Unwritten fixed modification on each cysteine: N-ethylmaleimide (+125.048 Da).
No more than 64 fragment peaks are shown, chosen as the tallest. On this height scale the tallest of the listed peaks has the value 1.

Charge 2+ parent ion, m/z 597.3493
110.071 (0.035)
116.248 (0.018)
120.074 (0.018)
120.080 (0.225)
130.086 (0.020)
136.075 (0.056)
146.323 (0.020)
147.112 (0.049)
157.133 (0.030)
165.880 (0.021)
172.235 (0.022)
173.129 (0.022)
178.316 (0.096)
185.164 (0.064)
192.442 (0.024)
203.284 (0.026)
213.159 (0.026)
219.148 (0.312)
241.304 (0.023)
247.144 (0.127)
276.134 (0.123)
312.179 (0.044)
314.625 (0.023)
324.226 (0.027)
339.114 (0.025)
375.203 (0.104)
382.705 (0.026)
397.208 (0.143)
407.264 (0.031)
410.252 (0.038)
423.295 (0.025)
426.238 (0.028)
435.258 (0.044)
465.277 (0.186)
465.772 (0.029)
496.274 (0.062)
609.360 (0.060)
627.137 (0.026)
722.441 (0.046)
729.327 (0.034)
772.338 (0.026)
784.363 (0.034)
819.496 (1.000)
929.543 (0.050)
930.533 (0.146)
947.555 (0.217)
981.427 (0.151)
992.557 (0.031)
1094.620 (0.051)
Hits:
1) VFQPLLVSYK (very high, 99%)
Monoisotopic mass: 1192.6856 Da
Bond coverage: 8 of 9
Residues the ladder does not order: S8-Y9
Peak annotations: 120.08 is F immonium; 130.09 is y1-NH3; 136.08 is Y immonium; 147.11 is y1; 185.16 is int(LV-CO); 213.16 is int(LV); 219.15 is a2; 247.14 is b2; 276.13 is int(FQ); 324.23 is int(PLL); 375.20 is b3; 397.21 is y3; 410.25 is y7 2+; 423.30 is int(PLLV); 465.28 is y8-H2O 2+; 465.77 is y8-NH3 2+; 496.27 is y4; 609.36 is y5; 722.44 is y6; 819.50 is y7; 929.54 is y8-H2O; 930.53 is y8-NH3; 947.56 is y8; 1094.62 is y9

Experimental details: Organisms in this study: Yarrowia lipolytica and Rhodotorula toruloides. The sample: strain: IFO0880; material: cells; method: label-free data-dependent acquisition, Orbitrap Fusion Lumos. Enzymatic digestion was performed using trypsin. Fragmentation was carried out by HCD.